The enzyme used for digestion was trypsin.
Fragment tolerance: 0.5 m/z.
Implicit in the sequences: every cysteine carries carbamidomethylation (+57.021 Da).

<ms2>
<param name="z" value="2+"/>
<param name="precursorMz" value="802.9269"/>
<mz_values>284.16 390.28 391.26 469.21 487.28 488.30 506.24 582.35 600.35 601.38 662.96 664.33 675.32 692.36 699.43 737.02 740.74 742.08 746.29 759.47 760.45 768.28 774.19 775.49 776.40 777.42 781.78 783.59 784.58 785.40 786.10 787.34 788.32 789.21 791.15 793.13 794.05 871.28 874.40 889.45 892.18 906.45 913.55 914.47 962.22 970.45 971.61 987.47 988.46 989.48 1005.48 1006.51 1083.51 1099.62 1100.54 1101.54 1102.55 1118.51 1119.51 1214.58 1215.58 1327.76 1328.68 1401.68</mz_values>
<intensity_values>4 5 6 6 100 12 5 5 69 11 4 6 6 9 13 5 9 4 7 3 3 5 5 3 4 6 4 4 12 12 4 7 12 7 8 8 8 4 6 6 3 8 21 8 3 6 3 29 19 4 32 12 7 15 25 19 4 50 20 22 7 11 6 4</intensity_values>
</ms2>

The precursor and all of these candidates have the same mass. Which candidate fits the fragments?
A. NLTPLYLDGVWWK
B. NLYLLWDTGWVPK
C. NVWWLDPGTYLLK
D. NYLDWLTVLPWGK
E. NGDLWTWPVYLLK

Best fit: D
In terms of matched b and y ions, the counts are 3 for A, 5 for B, 4 for C, 17 for D and 2 for E.

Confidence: 0.99
Fragment ions: 390.28 = y3, 487.28 = y4, 600.35 = y5, 699.43 = y6, 913.55 = y8, 1099.62 = y9, 1214.58 = y10, 1327.76 = y11, 391.26 = b3, 506.24 = b4, 692.36 = b5, 906.45 = b7, 1005.48 = b8, 1118.51 = b9, 1401.68 = b11, 469.21 = y4-H2O, 582.35 = y5-H2O, 675.32 = b5-NH3, 787.34 = b6-H2O, 788.32 = b6-NH3, 889.45 = b7-NH3, 987.47 = b8-H2O, 1100.54 = b9-H2O, 777.42 = a6, 794.05 = parent-H2O++, 601.38 = y5 M+1, 789.21 = b6-NH3 M+1, 914.47 = y8 M+1, 1006.51 = b8 M+1, 1119.51 = b9 M+1, 1328.68 = y11 M+1